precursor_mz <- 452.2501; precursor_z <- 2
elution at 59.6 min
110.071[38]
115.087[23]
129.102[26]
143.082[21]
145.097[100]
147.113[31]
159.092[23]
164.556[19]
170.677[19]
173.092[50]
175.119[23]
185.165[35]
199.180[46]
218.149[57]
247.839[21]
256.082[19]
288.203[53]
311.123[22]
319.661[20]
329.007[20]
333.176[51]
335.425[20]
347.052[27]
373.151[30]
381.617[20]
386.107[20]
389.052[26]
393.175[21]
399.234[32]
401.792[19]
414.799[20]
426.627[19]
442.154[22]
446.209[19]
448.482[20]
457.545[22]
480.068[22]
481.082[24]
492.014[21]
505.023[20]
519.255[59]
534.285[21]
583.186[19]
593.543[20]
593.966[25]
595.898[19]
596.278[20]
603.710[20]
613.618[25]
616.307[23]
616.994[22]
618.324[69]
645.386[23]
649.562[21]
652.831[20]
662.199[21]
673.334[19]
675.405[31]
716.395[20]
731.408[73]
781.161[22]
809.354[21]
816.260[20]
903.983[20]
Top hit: TAIVWDAK
Chance of being right: 99%
Modifications: none | Formula: C42H66N10O12 | Calculated monoisotopic mass: 902.4862 Da | Bonds covered: 6 of 7 | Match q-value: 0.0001 | Species: Chlamydomonas reinhardtii | Residues whose order the peaks leave open: T1-A2
Explained peaks: y1-H2O 129.102; a2 145.097; y1 147.113; immonium W 159.092; b2 173.092; y2 218.149; y3 333.176; int. WDA 373.151; y4 519.255; y5 618.324; y6 731.408

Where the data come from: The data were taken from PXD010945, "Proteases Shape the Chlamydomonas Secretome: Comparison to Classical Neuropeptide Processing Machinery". Source organism: Chlamydomonas reinhardtii. Recorded for this sample: material: soluble secretome of mating gametes; extract: SDS-PAGE gel slice, tryptic digest. Proteins were digested with trypsin. Source instrument: Orbitrap Fusion.